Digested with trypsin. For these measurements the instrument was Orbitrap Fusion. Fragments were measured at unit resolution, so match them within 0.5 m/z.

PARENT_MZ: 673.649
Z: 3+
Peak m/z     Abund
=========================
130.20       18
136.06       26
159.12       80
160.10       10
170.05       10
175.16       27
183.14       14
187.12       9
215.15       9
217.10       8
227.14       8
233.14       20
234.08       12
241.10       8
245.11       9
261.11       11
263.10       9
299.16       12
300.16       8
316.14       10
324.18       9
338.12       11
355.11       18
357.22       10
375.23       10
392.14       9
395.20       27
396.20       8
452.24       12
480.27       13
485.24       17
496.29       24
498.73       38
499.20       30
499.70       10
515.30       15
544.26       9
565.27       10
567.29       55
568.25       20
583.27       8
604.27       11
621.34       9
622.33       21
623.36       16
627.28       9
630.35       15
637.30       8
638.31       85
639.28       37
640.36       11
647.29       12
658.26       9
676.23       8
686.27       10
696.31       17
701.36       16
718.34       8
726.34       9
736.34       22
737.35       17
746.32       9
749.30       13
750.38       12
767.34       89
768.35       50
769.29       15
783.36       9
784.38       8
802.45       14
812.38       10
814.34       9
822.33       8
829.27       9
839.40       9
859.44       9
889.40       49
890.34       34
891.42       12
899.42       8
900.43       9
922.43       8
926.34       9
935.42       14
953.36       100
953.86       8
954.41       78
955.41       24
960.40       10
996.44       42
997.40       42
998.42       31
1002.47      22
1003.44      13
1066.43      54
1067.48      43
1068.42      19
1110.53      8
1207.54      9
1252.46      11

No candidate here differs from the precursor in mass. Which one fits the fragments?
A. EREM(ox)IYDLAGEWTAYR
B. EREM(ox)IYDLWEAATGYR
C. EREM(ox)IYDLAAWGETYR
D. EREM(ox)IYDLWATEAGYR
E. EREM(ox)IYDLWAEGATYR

The answer is EREM(ox)IYDLWEAATGYR, option B. b and y ions that find a matching peak: 8 for A, 16 for B, 9 for C, 14 for D and 13 for E.

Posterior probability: 99%
Fragment ions: 136.06 is imm(Y), 159.12 is imm(W), 175.16 is y_1, 338.12 is y_2, 395.20 is y_3, 396.20 is y_3 iso1, 496.29 is y_4, 567.29 is y_5, 568.25 is y_5 iso1, 627.28 is b_9++, 638.31 is y_6, 639.28 is y_6 iso1, 647.29 is a_5, 658.26 is b_5-NH3, 749.30 is y_7-H2O, 767.34 is y_7, 768.35 is y_7 iso1, 935.42 is b_7-H2O or y_8-H2O, 953.36 is b_7 or y_8, 1066.43 is b_8 or y_9, 1252.46 is b_9